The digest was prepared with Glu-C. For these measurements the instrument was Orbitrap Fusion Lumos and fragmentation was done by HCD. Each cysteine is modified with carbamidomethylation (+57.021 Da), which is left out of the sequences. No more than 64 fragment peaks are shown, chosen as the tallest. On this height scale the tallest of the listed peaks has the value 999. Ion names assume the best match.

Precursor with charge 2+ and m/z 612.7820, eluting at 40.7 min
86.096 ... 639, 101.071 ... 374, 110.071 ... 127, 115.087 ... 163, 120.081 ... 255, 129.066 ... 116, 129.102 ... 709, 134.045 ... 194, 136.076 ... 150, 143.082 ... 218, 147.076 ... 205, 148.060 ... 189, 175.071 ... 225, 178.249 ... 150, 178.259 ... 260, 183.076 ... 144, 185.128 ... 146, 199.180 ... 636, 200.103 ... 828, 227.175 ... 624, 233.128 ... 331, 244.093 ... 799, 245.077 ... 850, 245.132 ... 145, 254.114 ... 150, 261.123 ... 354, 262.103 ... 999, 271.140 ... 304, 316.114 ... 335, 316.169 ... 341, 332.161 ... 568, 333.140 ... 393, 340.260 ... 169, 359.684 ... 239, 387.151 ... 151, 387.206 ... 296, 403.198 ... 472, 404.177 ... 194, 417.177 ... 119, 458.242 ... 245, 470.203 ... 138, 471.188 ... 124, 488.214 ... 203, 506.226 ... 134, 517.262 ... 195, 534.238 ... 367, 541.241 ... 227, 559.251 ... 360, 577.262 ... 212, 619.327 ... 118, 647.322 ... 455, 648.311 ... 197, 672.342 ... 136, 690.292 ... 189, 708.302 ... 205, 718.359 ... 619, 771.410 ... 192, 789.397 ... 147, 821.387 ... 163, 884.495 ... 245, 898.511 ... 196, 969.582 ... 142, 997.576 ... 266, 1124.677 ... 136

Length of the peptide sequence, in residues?
12 residues in total.

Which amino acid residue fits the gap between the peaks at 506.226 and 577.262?
The distance between the peaks is 71.036, which fits the residue mass of alanine (A), 71.037.

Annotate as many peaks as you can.
ion	m/z
Imm-L/I	86.096
Imm-Q	101.071
y1	134.045
Imm-Y	136.076
a2	147.076
b2	175.071
y2-18	244.093
y2-17	245.077
b3-18	254.114
y2	262.103
int AAQ	271.140
y3-17	316.114
int AML	316.169
int PYA	332.161
y3	333.140
y4-17	387.151
int AAML	387.206
int PYAA	403.198
y4	404.177
b4-18	417.177
b5-18	488.214
b5	506.226
y5	517.262
int PYAAM	534.238
b6-18	559.251
b6	577.262
int PYAAML	647.322
b7-18	690.292
b7	708.302
b8	821.387

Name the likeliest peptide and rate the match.
#1 SSPYAAMLAAQD, 99%